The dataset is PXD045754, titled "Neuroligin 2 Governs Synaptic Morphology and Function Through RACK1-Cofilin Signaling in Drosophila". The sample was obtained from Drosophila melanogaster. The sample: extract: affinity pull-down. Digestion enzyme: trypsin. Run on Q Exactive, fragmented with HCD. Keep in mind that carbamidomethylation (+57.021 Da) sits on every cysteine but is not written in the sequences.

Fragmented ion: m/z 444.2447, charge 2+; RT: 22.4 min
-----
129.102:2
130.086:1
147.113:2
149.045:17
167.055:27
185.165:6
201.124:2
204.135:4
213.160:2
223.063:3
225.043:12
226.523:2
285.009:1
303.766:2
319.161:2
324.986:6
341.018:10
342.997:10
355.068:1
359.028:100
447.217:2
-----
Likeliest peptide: LVEVGADGK (90%)
Mass error: -1.3 ppm; Cleavages seen: 5 of 8; Residues whose order the peaks leave open: L1-V2, E3-V4, G5-A6
Peak identities:
185.17 a2
204.14 y2
147.11 y1
447.22 y5
129.10 y1-H2O
213.16 b2
319.16 y3
130.09 y1-NH3